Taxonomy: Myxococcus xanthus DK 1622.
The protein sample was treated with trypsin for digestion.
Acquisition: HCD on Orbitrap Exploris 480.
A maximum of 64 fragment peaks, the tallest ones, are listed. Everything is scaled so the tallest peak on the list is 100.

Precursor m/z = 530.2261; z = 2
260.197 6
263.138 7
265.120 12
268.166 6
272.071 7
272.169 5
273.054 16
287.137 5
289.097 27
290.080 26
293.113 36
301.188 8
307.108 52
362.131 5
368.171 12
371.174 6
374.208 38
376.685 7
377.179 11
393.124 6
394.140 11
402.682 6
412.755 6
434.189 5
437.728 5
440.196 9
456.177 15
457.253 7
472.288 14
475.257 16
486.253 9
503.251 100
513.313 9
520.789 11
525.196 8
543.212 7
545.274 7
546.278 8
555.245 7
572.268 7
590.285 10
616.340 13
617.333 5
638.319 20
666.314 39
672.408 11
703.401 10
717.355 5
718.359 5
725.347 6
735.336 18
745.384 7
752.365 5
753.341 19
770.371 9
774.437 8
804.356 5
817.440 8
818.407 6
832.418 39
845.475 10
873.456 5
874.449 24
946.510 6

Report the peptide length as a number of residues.
Peptide length = 8 residues.

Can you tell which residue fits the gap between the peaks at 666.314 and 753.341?
The interval measures 87.027 and matches serine (S), residue mass 87.032.

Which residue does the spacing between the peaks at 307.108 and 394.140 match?
The match is serine (S): gap 87.032, residue mass 87.032.

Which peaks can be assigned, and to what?
307.108 = y2, 394.140 = y3, 374.208 = b3, 503.251 = b4, 666.314 = b5, 753.341 = b6, 289.097 = y2-H2O, 290.080 = y2-NH3, 735.336 = b6-H2O, 475.257 = a4, 638.319 = a5, 725.347 = a6, 456.177 = int YEY, 543.212 = int YEYS

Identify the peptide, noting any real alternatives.
PIYEYSC[Carbamidomethyl]Q [good]

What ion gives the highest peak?
m/z 503.251 is due to b4, that is, the first 4 residues (PIYE), charge 1+.

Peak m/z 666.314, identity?
You are looking at b5 at m/z 666.314, which corresponds to the first 5 residues (PIYEY), charge 1+.

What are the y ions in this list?
y2 and y3.